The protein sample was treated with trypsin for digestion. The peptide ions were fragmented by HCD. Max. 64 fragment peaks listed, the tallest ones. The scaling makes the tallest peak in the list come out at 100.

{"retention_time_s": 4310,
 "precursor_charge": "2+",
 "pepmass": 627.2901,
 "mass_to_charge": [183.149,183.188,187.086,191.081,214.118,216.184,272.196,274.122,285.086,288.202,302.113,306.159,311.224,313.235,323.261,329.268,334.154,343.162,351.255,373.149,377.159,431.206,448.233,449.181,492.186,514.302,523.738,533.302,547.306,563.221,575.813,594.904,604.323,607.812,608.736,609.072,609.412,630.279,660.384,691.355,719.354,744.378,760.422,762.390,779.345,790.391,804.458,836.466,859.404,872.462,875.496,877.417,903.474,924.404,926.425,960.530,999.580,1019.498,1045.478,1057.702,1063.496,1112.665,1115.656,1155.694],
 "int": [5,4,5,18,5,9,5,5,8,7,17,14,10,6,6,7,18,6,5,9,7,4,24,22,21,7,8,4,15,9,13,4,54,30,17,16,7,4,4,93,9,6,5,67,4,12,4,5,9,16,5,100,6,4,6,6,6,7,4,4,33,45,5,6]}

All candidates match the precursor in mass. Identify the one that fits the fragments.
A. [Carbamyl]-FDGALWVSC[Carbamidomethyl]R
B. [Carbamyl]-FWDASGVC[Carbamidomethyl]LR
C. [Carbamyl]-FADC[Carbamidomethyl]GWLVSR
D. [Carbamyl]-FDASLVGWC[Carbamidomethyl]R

The answer is [Carbamyl]-FWDASGVC[Carbamidomethyl]LR, option B.

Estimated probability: 0.99
Annotated peaks:
mz,ion
191.081,b(1)
274.122,int. C[Carbamidomethyl]L
288.202,y(2)
302.113,int. WD
373.149,int. WDA
377.159,b(2)
431.206,y(3)-NH3
448.233,y(3)
492.186,b(3)
523.738,y(9)-NH3^2
547.306,y(4)
563.221,b(4)
604.323,y(5)
691.355,y(6)
744.378,y(7)-H2O
762.390,y(7)
859.404,y(8)-H2O
877.417,y(8)
1045.478,y(9)-H2O
1063.496,y(9)